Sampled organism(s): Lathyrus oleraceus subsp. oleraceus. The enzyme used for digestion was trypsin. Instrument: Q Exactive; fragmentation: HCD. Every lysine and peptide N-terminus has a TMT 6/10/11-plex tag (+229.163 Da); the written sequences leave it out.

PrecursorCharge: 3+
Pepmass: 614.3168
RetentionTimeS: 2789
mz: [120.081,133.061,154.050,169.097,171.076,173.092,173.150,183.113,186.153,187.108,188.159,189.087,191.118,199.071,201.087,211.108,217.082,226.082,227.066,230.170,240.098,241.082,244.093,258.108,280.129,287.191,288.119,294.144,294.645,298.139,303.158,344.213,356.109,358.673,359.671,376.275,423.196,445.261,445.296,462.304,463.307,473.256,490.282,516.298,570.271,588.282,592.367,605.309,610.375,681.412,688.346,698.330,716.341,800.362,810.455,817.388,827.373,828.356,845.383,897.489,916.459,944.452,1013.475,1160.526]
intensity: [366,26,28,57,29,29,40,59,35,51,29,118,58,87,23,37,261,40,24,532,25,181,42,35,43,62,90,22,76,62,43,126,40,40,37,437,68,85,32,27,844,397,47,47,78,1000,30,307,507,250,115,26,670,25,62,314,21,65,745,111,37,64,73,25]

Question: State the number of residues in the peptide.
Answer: It contains 13 residues.

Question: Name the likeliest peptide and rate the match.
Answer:
* GGEDQEVSEAFSK	0.99

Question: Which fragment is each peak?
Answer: imm. F at 120.081, int(VS-H2O) at 169.097, int(EA-CO) at 173.092, int(VS) at 187.108, int(SE-CO) at 189.087, int(SE-H2O) at 199.071, int(EA) at 201.087, int(SE) at 217.082, tag ion at 230.170, int(QE-H2O) at 240.098, int(DQ) at 244.093, int(QE) at 258.108, b1 at 287.191, int(SEA) at 288.119, b2 at 344.213, y1 at 376.275, a3 at 445.261, y2-H2O at 445.296, y2 at 463.307, b3 at 473.256, b4-H2O at 570.271, b4 at 588.282, y3-H2O at 592.367, y3 at 610.375, y4 at 681.412, a5 at 688.346, b5-H2O at 698.330, b5 at 716.341, y5 at 810.455, a6 at 817.388, b6-H2O at 827.373, b6-NH3 at 828.356, b6 at 845.383, y6 at 897.489, a7 at 916.459, b7 at 944.452, b8-H2O at 1013.475, b9 at 1160.526

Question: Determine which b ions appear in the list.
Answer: b1, b2, b3, b4, b5, b6, b7 and b9.

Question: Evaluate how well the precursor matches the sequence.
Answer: The calculated value is m/z 614.3158, and the resulting error is +1.6 ppm.

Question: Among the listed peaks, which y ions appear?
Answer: y1, y2, y3, y4, y5 and y6.